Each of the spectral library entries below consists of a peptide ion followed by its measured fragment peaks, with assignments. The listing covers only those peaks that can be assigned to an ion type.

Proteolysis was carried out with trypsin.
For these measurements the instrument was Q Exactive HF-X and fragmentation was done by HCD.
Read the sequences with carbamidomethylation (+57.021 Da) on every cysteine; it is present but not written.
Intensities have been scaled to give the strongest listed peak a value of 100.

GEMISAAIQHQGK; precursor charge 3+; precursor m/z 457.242
- 159.079 / 100 "a2"
- 147.115 / 97 "y1"
- 470.261 / 70 "y9^2"
- 187.074 / 69 "b2"
- 129.104 / 66 "y1-18"
- 104.055 / 58 "Imm-M"
- 939.513 / 49 "y9"
- 130.088 / 45 "y1-17"
- 102.057 / 30 "Imm-E"
- 469.259 / 27 "y4"
- 781.441 / 26 "y7"
- 710.404 / 24 "y6"
- 526.803 / 24 "y10^2"
- 391.225 / 21 "y7^2"
- 230.117 / 19 "int. SAA"
- 426.745 / 19 "y8^2"
- 318.117 / 17 "b3"
- 204.139 / 15 "y2"
- 852.482 / 14 "y8"
- 580.295 / 13 "y5-17"
- 343.203 / 12 "int. ISAA"
- 592.327 / 12 "y11^2"
- 110.073 / 11 "Imm-H"
- 355.706 / 8 "y6^2"
ID confidence: firm

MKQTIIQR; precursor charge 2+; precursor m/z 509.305
- 758.462 / 100 "y6"
- 630.401 / 51 "y5"
- 260.146 / 28 "b2"
- 175.122 / 28 "y1"
- 443.783 / 24 "y7^2"
- 388.207 / 18 "b3"
- 101.073 / 18 "Imm-Q"
- 104.055 / 16 "Imm-M"
- 416.267 / 14 "y3"
- 303.181 / 11 "y2"
- 529.354 / 11 "y4"
- 886.564 / 8 "y7"
- 286.155 / 6 "y2-17"
- 243.120 / 5 "b2-17"
- 158.094 / 5 "y1-17"
- 435.271 / 5 "y7-17^2"
ID confidence: firm

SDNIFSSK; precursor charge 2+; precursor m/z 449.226
- 468.251 / 100 "y4"
- 321.181 / 62 "y3"
- 203.069 / 57 "b2"
- 695.382 / 56 "y6"
- 175.074 / 54 "a2"
- 120.083 / 45 "Imm-F"
- 234.148 / 36 "y2"
- 317.113 / 32 "b3"
- 581.338 / 32 "y5"
- 147.115 / 28 "y1"
- 129.104 / 24 "y1-18"
- 810.410 / 18 "y7"
- 678.356 / 15 "y6-17"
- 130.088 / 13 "y1-17"
- 216.137 / 11 "y2-18"
- 793.381 / 10 "y7-17"
- 402.202 / 9 "a4"
- 299.103 / 8 "b3-18"
- 430.199 / 5 "b4"
- 303.171 / 5 "y3-18"
- 375.210 / 5 "int. NIF"
- 289.119 / 5 "a3"
ID confidence: firm

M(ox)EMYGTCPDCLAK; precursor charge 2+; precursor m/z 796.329
- 408.131 / 100 "b3"
- 277.089 / 97 "b2"
- 1021.457 / 82 "y9"
- 1184.522 / 61 "y10"
- 703.354 / 54 "y6"
- 249.094 / 34 "a2"
- 863.383 / 28 "y7"
- 1315.569 / 26 "y11"
- 147.115 / 20 "y1"
- 491.270 / 19 "y4"
- 259.077 / 18 "b2-18"
- 344.132 / 18 "b3-64"
- 129.104 / 18 "y1-18"
- 964.439 / 17 "y8"
- 136.078 / 13 "Imm-Y"
- 218.153 / 11 "y2"
- 390.119 / 9 "b3-18"
- 213.089 / 9 "b2-64"
- 130.088 / 8 "y1-17"
- 1166.502 / 7 "y10-18"
- 373.121 / 7 "int. CPD"
- 543.201 / 7 "a4"
- 104.055 / 6 "Imm-M"
- 571.196 / 6 "b4"
- 185.131 / 6 "int. LA"
- 557.243 / 6 "int. PDCLA"
- 157.136 / 6 "int. LA-28"
- 331.238 / 5 "y3"
- 380.135 / 5 "a3"
- 507.194 / 5 "b4-64"
- 846.362 / 4 "y7-17"
- 1444.620 / 4 "y12"
- 486.208 / 4 "int. PDCL"
- 583.756 / 4 "y10-18^2"
- 120.049 / 4 "a1"
- 200.142 / 4 "y2-18"
- 764.324 / 4 "parent-64^2"
- 711.264 / 3 "b6-18"
- 1297.548 / 3 "y11-18"
ID confidence: firm